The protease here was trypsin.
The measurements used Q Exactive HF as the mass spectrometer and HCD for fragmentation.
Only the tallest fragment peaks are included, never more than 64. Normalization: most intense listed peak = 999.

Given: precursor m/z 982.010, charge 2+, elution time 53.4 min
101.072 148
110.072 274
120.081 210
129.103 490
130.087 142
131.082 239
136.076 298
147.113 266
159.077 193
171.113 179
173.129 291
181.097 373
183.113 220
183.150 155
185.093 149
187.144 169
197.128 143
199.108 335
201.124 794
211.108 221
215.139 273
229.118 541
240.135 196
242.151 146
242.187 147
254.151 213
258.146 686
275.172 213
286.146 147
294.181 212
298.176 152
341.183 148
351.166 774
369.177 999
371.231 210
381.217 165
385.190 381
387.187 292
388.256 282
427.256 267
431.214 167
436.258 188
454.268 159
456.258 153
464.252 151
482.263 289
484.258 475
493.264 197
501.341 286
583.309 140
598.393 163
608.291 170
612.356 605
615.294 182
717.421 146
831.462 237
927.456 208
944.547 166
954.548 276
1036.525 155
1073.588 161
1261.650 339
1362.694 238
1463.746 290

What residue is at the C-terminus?
K (lysine).

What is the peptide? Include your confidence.
EVGTITTGMEINSELLQK, 0.99

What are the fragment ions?
m/z 101.07: imm. Q
m/z 129.10: y1-H2O
m/z 130.09: y1-NH3
m/z 131.08: int GT-CO
m/z 147.11: y1
m/z 159.08: int GT
m/z 187.14: int TI-CO
m/z 197.13: int TI-H2O
m/z 201.12: a2
m/z 211.11: b2-H2O
m/z 215.14: int TI
m/z 229.12: b2
m/z 242.15: int LQ
m/z 258.15: a3
m/z 275.17: y2
m/z 369.18: b4-H2O
m/z 371.23: y3-NH3
m/z 387.19: b4
m/z 388.26: y3
m/z 482.26: b5-H2O
m/z 501.34: y4
m/z 583.31: b6-H2O
m/z 717.42: y6
m/z 831.46: y7
m/z 944.55: y8
m/z 1073.59: y9
m/z 1261.65: y11
m/z 1362.69: y12
m/z 1463.75: y13